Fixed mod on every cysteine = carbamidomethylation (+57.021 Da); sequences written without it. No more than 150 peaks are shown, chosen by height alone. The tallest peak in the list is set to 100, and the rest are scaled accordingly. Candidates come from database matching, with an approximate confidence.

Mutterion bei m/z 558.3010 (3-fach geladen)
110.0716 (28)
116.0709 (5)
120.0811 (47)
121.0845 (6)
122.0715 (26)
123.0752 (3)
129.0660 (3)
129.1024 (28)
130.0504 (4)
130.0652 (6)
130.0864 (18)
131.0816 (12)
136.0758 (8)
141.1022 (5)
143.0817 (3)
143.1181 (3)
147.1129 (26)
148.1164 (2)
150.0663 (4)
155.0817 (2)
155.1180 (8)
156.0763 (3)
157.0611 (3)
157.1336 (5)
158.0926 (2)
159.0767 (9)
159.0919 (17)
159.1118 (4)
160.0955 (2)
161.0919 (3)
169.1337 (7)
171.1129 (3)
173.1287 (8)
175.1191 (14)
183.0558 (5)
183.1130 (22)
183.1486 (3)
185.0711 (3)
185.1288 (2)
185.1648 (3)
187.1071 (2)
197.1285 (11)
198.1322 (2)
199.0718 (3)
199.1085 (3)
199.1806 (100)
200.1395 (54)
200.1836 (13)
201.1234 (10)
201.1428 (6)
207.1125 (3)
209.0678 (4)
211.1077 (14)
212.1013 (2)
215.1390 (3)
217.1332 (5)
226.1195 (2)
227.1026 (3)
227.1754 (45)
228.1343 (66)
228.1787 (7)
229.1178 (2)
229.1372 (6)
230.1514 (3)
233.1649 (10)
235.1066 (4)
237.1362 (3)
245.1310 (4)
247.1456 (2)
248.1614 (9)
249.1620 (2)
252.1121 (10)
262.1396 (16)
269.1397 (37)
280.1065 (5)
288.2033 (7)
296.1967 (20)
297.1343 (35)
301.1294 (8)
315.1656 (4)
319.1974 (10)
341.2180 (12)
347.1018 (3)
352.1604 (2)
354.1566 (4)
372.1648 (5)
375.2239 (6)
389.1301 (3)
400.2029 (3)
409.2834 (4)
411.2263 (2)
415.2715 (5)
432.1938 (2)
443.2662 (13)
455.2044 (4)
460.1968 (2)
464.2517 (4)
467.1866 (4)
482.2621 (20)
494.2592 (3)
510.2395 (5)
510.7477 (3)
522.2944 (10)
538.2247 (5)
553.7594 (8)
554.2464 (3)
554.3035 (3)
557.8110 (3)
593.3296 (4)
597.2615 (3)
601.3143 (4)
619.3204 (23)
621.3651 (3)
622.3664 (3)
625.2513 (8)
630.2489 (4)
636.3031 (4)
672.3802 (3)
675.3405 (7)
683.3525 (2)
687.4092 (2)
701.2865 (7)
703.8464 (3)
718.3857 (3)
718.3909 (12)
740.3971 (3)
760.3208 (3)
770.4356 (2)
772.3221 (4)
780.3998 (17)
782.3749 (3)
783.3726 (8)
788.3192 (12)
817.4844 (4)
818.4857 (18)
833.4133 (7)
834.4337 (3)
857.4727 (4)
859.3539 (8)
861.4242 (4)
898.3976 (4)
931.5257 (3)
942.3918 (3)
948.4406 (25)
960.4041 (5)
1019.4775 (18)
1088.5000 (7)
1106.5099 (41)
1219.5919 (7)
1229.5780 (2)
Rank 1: LLLNISADDVHYATK [0.99]
PTMs: none; Chemical formula: C75H121N19O24; Matched intensity: 39%; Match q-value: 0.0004; Observed mass: 1671.881 Da; Order taken from the database: L3-N4
Peak assignments: 110.0716 Imm-H | 116.0709 y(2)-NH3^2 | 129.1024 y(1)-H2O | 130.0864 y(1)-NH3 | 136.0758 Imm-Y | 147.1129 y(1) | 148.1164 y(1) M+1 | 199.1806 a(2) | 200.1836 a(2) M+1 | 227.1754 b(2) | 228.1787 b(2) M+1 | 230.1514 y(2)-H2O | 248.1614 y(2) | 249.1620 y(2) M+1 | 315.1656 NIS internal | 319.1974 y(3) | 341.2180 LLN internal | 352.1604 DVH internal | 372.1648 HYA internal | 389.1301 SADD internal | 464.2517 y(4)-H2O | 467.1866 DDVH internal | 482.2621 y(4) | 510.2395 y(9)^2 | 553.7594 y(10)^2 | 601.3143 y(5)-H2O | 619.3204 y(5) | 718.3909 y(6) | 780.3998 y(14)^2 | 833.4133 y(7) | 948.4406 y(8) | 1019.4775 y(9) | 1088.5000 y(10)-H2O | 1106.5099 y(10) | 1219.5919 y(11)

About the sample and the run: The study covers Spodoptera frugiperda and Trichoplusia ni. Peptides were generated by digestion with trypsin. Charge deconvolution was applied to those fragments whose charge was readable.